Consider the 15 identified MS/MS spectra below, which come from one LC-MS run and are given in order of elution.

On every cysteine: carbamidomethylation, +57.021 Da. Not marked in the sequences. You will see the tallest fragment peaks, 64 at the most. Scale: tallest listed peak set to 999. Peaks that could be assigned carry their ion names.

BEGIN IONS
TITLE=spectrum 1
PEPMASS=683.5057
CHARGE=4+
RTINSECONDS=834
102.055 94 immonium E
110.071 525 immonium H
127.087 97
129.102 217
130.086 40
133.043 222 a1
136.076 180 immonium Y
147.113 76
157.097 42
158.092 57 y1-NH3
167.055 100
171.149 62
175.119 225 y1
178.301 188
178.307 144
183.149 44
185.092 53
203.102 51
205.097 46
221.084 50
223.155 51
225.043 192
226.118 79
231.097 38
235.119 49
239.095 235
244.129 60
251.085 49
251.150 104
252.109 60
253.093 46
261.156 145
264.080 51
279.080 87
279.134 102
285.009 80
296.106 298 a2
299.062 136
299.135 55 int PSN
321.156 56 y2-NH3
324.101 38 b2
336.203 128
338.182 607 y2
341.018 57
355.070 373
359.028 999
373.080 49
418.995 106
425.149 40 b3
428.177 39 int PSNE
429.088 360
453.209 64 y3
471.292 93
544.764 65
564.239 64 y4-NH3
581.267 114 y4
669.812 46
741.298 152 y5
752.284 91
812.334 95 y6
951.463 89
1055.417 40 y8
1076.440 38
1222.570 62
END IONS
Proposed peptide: CYTECTEHNHCPSNEACQDYR
Estimated confidence: very likely
PTMs: only the fixed ones | From protein: EGF-like domain-containing protein (O3P69_012250, A0AAW0TFC3) | Location: 281-301

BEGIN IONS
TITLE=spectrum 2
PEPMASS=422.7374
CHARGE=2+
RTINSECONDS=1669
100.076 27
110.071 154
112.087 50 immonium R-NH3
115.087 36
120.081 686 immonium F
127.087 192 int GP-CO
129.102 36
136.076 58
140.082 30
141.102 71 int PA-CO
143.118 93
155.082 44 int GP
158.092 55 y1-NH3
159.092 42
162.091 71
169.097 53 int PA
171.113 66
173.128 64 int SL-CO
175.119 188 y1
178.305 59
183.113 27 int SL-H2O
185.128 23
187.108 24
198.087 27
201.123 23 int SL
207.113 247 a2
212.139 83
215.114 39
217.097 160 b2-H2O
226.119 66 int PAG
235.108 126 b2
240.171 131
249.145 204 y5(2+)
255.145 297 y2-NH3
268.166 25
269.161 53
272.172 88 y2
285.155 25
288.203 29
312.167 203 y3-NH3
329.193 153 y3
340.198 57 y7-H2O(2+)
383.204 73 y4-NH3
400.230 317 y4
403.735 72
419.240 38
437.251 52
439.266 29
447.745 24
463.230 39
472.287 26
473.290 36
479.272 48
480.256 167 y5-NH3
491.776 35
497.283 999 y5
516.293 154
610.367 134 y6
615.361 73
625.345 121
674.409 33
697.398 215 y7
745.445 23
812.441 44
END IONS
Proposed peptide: FSLPAGPR
Estimated confidence: near certain
PTMs: none | From protein: Adenosylhomocysteinase (O3P69_002437, A0AAW0UNQ7) | Location: 42-49

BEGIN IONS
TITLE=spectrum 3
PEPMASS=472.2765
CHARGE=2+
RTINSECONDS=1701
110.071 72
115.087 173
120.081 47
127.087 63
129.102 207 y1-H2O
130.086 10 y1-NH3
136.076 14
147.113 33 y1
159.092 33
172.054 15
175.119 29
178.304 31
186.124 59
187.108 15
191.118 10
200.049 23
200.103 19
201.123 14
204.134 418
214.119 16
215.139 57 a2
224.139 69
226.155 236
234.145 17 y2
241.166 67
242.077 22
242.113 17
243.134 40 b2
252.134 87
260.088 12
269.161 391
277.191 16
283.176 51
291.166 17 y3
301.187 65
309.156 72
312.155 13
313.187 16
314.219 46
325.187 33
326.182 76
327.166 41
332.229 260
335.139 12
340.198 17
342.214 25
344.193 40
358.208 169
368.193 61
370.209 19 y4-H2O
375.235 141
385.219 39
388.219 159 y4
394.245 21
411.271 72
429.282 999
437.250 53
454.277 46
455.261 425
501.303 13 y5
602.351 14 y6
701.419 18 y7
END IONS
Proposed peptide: IEVTLPGSK
Estimated confidence: very likely
PTMs: none

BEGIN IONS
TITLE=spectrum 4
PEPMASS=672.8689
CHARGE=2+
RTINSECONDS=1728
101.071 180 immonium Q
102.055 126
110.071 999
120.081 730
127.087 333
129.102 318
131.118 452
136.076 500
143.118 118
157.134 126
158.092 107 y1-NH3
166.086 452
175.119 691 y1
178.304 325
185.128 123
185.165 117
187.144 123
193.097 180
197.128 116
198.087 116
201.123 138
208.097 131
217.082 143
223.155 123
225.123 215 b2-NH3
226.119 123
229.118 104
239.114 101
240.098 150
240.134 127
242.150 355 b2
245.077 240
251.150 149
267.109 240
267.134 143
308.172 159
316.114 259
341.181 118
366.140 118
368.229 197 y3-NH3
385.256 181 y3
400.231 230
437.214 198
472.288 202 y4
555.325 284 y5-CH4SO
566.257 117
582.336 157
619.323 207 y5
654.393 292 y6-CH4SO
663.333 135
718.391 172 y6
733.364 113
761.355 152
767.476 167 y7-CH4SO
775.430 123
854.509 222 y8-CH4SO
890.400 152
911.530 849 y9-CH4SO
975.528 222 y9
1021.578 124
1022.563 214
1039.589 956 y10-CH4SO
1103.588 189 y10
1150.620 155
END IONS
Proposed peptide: LQQGSLVM[+15.9949]SPLR
Estimated confidence: near certain
PTMs: oxidation on M8 | From protein: UTP--glucose-1-phosphate uridylyltransferase (O3P69_007619, A0AAW0UWT4) | Location: 685-696

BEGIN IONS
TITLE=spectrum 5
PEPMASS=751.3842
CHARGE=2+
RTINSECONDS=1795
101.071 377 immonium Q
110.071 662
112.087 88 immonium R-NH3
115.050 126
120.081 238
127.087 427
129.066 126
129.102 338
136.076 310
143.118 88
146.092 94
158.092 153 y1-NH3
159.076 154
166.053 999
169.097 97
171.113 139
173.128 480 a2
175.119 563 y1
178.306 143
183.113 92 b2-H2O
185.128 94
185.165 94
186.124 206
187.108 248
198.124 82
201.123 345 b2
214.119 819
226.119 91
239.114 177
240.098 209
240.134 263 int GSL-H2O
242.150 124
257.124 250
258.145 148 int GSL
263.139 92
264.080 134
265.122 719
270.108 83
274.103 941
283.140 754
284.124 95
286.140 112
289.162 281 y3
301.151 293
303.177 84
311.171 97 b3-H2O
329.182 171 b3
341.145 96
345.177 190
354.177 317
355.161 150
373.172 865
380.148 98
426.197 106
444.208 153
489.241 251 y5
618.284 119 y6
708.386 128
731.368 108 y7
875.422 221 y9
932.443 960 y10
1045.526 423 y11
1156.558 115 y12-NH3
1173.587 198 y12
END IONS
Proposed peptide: SLQQLGGSLEAEGGR
Estimated confidence: near certain
PTMs: none | From protein: Uncharacterized protein (O3P69_008869, A0AAW0TNY9) | Location: 101-115

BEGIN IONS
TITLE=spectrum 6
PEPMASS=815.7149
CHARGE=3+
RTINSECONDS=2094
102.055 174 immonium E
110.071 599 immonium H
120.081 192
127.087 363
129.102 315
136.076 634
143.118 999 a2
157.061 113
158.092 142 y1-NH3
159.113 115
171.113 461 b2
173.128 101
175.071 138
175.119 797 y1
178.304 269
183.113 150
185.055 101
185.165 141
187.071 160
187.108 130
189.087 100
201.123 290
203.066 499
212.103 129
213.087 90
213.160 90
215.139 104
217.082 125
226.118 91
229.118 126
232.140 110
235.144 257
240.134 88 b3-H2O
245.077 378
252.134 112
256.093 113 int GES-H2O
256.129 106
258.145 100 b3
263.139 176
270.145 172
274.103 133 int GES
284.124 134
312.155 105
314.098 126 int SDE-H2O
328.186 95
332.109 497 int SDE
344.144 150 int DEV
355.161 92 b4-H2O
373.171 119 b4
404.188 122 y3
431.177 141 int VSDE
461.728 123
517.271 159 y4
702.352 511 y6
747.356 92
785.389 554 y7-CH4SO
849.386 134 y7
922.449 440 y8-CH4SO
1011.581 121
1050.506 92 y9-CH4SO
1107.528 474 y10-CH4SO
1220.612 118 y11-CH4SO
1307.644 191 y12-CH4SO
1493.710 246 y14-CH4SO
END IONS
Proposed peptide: AVSDEVTSVGESLGQHM[+15.9949]GQLNDR
Estimated confidence: very likely
PTMs: oxidation on M17 | From protein: Uncharacterized protein (O3P69_015773, A0AAW0T7H2) | Location: 64-86

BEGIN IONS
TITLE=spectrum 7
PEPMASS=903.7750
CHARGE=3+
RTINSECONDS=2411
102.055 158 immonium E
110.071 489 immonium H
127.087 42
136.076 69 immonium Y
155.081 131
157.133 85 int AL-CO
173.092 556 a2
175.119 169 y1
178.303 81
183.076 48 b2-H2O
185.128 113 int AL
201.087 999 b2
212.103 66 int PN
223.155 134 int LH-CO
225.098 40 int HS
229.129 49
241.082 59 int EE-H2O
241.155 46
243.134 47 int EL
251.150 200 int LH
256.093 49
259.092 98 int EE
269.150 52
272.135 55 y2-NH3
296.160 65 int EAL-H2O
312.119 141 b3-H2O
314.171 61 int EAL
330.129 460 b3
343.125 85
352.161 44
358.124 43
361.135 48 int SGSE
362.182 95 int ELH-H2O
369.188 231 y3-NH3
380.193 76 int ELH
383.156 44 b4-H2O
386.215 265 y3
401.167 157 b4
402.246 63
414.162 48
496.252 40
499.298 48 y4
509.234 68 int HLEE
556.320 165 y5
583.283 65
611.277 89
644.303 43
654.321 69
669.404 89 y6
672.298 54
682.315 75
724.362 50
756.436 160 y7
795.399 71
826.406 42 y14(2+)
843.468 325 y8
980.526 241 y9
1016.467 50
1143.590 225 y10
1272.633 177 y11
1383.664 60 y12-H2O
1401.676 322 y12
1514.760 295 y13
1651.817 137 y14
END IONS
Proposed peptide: AEEALASGSELHLEEYHSSLGLPNR
Estimated confidence: near certain
PTMs: none | From protein: Hemocyanin subunit 1 (A0A0U1ZVT9) | Location: 566-590

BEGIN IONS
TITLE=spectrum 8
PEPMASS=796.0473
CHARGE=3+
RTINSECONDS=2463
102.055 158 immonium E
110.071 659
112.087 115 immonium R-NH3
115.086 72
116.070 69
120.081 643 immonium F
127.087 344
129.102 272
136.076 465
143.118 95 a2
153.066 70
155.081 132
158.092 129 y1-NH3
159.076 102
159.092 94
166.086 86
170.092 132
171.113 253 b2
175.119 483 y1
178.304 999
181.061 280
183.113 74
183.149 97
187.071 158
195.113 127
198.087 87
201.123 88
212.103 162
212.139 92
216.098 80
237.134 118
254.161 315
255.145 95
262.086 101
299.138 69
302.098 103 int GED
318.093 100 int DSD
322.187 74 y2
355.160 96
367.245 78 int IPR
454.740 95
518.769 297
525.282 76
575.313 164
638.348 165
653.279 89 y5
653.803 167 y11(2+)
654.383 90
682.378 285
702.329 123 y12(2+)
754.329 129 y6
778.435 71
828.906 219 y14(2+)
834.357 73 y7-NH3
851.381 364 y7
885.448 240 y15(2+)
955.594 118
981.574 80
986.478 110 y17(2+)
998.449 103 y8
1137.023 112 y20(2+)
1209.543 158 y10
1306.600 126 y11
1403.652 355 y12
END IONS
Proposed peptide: IGEDSDIPRPPPNFPTCGNFR
Estimated confidence: near certain
PTMs: only the fixed ones | From protein: Uncharacterized protein (O3P69_005600, A0AAW0U6F9) | Location: 658-678

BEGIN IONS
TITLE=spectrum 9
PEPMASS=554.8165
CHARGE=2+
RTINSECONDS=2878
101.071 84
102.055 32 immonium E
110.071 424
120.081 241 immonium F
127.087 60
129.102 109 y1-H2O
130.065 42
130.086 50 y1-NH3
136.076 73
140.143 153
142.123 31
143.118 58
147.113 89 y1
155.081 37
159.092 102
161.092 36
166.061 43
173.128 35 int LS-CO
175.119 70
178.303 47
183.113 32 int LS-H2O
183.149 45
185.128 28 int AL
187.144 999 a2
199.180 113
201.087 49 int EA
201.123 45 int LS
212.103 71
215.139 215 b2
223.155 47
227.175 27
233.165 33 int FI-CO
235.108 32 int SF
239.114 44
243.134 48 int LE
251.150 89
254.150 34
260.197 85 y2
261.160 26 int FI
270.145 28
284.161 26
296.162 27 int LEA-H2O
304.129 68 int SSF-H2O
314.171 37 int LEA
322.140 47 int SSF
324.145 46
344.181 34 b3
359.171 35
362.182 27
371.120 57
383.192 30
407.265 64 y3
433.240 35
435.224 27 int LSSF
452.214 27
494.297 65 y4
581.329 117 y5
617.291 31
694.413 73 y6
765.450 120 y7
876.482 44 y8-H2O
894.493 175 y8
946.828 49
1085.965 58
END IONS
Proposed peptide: TLEALSSFIK
Estimated confidence: near certain
PTMs: none | From protein: Protein disulfide-isomerase (O3P69_013689, A0AAW0SPC2) | Location: 493-502

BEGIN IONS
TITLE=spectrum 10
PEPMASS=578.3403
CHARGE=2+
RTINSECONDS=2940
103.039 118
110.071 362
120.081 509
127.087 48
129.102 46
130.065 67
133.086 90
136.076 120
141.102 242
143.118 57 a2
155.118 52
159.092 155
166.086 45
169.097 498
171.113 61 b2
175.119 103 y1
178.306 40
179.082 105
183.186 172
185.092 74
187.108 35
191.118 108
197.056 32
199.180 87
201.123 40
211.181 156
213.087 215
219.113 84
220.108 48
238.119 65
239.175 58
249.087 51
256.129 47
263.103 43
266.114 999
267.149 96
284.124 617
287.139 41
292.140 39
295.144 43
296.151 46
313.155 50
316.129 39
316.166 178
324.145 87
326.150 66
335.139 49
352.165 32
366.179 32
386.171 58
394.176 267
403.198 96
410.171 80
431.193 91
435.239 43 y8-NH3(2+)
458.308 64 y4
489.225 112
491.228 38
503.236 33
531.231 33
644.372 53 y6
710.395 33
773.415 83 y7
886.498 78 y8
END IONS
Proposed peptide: GIVLEADILGR
Estimated confidence: very likely
PTMs: none

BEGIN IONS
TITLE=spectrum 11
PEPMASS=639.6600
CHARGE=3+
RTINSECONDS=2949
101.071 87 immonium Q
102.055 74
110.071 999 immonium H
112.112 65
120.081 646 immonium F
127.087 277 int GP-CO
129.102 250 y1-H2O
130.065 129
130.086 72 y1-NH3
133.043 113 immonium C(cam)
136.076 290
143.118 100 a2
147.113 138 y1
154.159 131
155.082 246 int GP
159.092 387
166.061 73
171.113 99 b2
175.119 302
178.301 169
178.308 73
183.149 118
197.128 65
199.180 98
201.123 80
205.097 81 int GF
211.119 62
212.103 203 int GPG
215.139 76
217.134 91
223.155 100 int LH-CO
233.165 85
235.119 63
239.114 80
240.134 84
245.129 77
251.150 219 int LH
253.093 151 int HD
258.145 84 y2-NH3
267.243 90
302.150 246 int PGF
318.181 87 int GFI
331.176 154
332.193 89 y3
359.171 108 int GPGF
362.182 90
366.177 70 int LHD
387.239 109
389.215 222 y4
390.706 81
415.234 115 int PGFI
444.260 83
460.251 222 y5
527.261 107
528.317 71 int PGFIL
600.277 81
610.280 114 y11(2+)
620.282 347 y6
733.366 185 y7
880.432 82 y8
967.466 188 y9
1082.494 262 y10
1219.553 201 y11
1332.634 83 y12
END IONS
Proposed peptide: LGPGFILHDSFLCAGGQK
Estimated confidence: near certain
PTMs: only the fixed ones | From protein: Peptidase S1 domain-containing protein (O3P69_011371, A0AAW0T5B5) | Location: 353-370

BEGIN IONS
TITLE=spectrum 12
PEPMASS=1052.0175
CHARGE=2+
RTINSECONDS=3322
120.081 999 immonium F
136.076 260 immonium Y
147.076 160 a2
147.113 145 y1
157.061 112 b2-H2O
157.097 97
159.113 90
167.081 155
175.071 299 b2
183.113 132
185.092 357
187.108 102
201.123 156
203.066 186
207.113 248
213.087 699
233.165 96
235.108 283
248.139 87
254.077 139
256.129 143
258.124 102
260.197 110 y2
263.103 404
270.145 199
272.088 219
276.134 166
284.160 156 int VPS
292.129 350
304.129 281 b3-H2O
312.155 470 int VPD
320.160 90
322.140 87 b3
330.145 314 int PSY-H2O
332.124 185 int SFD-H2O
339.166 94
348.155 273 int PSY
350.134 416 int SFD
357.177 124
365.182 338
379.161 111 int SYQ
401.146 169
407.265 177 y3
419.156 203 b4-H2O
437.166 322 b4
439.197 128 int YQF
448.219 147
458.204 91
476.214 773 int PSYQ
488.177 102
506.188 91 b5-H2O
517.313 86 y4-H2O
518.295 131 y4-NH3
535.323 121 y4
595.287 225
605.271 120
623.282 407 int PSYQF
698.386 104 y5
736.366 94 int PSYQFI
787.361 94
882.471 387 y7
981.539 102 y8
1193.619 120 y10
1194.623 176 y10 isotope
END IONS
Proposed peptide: SSFDSSVTVPDVPSYQFIK
Estimated confidence: near certain
PTMs: none | From protein: Tyrosinase copper-binding domain-containing protein (O3P69_015327, A0AAW0T6A2) | Location: 545-563

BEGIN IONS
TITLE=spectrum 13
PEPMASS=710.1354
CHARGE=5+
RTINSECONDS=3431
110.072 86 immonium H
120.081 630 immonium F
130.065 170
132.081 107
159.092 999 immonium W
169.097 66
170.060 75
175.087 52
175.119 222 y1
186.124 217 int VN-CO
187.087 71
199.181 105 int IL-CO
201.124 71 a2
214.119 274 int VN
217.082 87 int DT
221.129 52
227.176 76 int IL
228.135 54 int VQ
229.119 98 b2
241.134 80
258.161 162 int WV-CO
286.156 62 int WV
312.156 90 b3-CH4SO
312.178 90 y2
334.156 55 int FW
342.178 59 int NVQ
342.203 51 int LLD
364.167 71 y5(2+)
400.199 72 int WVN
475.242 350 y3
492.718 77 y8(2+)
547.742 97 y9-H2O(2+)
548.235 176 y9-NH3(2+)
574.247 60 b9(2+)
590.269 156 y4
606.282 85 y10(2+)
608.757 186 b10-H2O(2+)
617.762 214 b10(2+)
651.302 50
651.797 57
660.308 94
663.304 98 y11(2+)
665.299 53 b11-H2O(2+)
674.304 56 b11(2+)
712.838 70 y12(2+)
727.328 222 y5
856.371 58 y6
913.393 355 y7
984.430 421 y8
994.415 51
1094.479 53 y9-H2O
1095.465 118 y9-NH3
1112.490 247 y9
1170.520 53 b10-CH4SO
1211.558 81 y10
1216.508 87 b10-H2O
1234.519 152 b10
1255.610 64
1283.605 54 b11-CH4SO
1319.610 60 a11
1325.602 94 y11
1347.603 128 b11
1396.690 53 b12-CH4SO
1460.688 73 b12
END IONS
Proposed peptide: LDM[+15.9949]EEGRWNSILLDTFWVNVQAGEHDYHR
Estimated confidence: near certain
PTMs: oxidation on M3

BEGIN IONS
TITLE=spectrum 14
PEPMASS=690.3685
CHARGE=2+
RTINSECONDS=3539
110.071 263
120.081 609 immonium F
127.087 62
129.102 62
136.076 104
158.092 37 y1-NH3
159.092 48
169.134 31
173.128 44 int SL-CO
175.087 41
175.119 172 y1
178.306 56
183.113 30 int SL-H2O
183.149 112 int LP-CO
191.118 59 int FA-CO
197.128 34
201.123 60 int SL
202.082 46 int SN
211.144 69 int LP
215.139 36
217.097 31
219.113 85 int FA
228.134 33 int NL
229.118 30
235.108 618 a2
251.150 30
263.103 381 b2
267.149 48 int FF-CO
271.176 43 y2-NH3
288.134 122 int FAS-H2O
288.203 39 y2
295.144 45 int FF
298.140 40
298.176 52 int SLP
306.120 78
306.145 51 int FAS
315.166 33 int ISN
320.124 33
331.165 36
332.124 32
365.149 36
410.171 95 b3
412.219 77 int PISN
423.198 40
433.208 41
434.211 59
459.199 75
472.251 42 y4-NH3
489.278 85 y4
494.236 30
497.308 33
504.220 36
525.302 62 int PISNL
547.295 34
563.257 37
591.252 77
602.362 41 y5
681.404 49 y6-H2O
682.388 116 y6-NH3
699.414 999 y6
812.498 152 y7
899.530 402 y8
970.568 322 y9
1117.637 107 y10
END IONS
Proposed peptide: DFFASLPISNLR
Estimated confidence: near certain
PTMs: none

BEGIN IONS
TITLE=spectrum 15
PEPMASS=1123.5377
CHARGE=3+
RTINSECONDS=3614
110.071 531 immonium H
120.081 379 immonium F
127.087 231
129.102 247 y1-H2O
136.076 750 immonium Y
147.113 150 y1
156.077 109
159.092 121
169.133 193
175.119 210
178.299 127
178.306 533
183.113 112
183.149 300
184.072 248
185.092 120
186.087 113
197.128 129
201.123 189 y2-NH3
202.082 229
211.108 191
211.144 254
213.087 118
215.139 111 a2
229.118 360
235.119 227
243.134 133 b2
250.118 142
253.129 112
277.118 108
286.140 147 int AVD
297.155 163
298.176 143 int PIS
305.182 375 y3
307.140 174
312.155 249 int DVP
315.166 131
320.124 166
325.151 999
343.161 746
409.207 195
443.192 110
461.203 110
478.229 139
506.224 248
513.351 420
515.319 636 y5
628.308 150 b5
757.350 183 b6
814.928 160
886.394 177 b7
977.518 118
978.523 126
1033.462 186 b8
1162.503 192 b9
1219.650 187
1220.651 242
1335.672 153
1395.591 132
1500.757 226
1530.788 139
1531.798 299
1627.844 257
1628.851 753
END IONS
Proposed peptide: LETHFEEFEYSLVNAVDDTTEVADVPISAK
Estimated confidence: very likely
PTMs: none | From protein: Hemocyanin subunit 1 (A0A0U1ZVT9) | Location: 445-474

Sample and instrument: Sample species: Scylla paramamosain. Protein digestion was performed with trypsin. Spectra were acquired by HCD fragmentation; the instrument was Orbitrap Fusion Lumos.